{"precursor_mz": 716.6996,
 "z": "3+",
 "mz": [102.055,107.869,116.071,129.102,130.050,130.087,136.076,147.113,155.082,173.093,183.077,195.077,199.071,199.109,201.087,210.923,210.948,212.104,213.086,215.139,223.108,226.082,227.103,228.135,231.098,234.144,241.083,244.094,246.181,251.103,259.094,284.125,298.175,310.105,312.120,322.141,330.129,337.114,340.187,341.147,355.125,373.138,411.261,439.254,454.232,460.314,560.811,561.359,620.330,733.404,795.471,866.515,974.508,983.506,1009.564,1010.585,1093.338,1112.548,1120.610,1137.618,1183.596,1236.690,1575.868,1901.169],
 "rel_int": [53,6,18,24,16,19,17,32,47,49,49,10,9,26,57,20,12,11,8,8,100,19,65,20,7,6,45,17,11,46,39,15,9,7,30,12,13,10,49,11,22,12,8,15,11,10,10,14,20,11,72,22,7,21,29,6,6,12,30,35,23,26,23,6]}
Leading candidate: EAEENPELVQE(+14.02)APHTTIVK
How sure: strong
Next best: n/a
Chemical formula: C93H150N24O34 | Calculated mass: 2147.0746 Da | Error: +1.1 ppm | Bonds covered: 12 of 18 | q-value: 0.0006 | Species: Bacillus subtilis
Peak labels: a1 at 102.055, y1-H2O at 129.102, y1-NH3 at 130.087, y1 at 147.113, a2 at 173.093, b2-H2O at 183.077, internal-PE-CO at 199.109, b2 at 201.087, internal-NP at 212.104, internal-TI at 215.139, internal-EN-H2O at 226.082, internal-PE at 227.103, internal-VQ at 228.135, internal-EE-CO at 231.098, internal-EE-H2O at 241.083, internal-EN at 244.094, y2 at 246.181, internal-EE at 259.094, b3-H2O at 312.120, b3 at 330.129, internal-PEL at 340.187, internal-ENP at 341.147, internal-PELV at 439.254, internal-NPEL at 454.232, y4 at 460.314, y10-NH3 2+ at 560.811, y5 at 561.359, y7 at 795.471, y8 at 866.515, y17 2+ at 974.508, y9 at 1009.564, y10-NH3 at 1120.610, y10 at 1137.618, y11 at 1236.690, y14 at 1575.868

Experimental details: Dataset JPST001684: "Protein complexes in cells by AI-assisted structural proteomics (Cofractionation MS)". Derived from Bacillus subtilis subsp. subtilis str. 168. For digestion, trypsin was used. Measured on Q Exactive.